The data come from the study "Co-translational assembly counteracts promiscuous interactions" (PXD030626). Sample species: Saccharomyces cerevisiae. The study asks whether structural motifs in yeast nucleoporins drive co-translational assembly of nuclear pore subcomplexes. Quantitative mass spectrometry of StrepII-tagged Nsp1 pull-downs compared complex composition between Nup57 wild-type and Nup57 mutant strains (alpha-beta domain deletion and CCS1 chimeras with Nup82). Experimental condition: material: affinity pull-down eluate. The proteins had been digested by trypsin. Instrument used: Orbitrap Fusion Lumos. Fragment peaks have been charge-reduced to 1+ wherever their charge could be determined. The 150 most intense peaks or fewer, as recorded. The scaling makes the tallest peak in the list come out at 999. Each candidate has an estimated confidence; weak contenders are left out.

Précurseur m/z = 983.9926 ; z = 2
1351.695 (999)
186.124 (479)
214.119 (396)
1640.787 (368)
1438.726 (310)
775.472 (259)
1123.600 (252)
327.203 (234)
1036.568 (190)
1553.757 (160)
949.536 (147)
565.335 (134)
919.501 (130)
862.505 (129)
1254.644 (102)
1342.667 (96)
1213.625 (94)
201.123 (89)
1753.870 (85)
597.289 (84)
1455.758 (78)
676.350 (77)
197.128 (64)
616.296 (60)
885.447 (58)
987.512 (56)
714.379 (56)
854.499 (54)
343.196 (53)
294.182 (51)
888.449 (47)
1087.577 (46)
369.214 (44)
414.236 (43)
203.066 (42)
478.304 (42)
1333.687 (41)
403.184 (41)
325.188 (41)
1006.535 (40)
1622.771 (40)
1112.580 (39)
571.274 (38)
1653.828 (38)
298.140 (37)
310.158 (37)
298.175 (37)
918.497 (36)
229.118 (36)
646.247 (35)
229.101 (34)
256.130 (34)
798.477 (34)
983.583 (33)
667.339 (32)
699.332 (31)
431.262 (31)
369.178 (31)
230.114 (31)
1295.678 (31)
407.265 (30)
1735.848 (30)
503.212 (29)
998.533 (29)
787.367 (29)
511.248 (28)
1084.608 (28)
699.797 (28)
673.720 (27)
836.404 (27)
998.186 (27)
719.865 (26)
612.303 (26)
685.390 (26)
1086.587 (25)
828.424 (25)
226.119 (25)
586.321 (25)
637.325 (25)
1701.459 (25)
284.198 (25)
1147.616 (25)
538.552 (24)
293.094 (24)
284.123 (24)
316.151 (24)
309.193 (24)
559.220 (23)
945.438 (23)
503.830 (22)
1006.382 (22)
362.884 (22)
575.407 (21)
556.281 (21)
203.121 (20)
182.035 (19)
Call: NVLSDSPMSSSSPISALFK, 99%
Chemical formula: C85H139N21O30S
Calculated monoisotopic mass: 1965.9717 Da
Error: -0.6 ppm
Bonds covered: 15 of 18
From protein: Tyrosine-protein phosphatase 3 (PTP3, P40048)
Measured neutral mass: 1965.971 Da
Residues the ladder does not order: N1-V2, P13-I14, F18-K19
What each peak is: 294.182 (y2), 407.265 (y3), 478.304 (y4), 565.335 (y5), 775.472 (y7), 862.505 (y8), 949.536 (y9), 1036.568 (y10), 1123.600 (y11), 1254.644 (y12), 1351.695 (y13), 676.350 (y13(2+)), 1438.726 (y14), 719.865 (y14(2+)), 1553.757 (y15), 1640.787 (y16), 1753.870 (y17), 214.119 (b2), 327.203 (b3), 414.236 (b4), 616.296 (b6), 1333.687 (y13-18), 667.339 (y13-18(2+)), 1622.771 (y16-18), 1735.848 (y17-18), 309.193 (b3-18), 511.248 (b5-18), 186.124 (a2), 201.123 (int. LS), 203.066 (int. SD), 229.101 (int. PM), 298.140 (int. LSD-18), 298.175 (int. SPI), 316.151 (int. LSD), 369.214 (int. PISA), 403.184 (int. LSDS)